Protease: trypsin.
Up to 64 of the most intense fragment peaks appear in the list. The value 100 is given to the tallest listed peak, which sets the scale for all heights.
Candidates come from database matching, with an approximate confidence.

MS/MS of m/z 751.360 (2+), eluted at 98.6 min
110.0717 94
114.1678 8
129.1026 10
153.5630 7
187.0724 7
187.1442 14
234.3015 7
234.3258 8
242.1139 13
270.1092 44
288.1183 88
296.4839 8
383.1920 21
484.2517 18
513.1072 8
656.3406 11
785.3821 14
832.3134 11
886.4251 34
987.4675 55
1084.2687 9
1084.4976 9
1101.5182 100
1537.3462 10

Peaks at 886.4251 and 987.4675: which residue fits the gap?
The spacing comes out at 101.0424. That corresponds to threonine (T), residue mass 101.0477.

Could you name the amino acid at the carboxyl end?
Lysine, K.

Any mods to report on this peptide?
No reportable modification.

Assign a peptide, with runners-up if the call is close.
ADTINTTEATHEAK
Assignment confidence: very high, 99%

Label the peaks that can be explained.
y4	484.2517
y6	656.3406
y7	785.3821
y8	886.4251
y9	987.4675
y10	1101.5182
b2	187.0724
b3	288.1183
y1-18	129.1026
y10-17	1084.4976
b3-18	270.1092
b4-18	383.1920
H immonium	110.0717

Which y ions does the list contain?
y4, y6, y7, y8, y9 and y10.

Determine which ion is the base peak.
m/z 1101.5182 is identified as y10, representing the last 10 residues (NTTEATHEAK), charge 1+.